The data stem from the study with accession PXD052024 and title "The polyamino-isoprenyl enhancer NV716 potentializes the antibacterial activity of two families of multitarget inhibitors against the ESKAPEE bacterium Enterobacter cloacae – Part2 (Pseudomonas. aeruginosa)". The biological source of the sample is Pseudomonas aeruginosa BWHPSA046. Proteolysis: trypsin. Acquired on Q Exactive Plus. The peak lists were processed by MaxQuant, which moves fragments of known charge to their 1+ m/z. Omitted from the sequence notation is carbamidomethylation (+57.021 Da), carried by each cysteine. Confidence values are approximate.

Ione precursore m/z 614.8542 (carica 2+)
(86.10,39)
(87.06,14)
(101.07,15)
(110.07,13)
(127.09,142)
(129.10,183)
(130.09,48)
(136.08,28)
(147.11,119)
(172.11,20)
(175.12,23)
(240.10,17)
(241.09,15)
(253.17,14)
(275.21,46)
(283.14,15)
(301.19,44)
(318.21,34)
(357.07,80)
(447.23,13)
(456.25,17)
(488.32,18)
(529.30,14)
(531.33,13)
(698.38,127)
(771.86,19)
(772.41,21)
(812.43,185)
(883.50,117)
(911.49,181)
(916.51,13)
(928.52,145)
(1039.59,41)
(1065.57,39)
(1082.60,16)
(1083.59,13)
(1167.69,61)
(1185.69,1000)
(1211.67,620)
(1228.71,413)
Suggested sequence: LRAEIDNVK[Carbamyl]K
Assignment confidence: 0.40
Also possible: something unlisted (prob. 0.60)
Marked peaks:
y1: 147.11
y2: 318.21
y4: 531.33
b6: 698.38
b7: 812.43
b8: 911.49
b8++: 456.25
b9: 1082.60
y1-H2O: 129.10
y1-NH3: 130.09
y2-NH3: 301.19
b2-NH3: 253.17
b9-NH3: 1065.57
a8: 883.50
precursor: 1228.71
Imm-L/I: 86.10
Imm-N: 87.06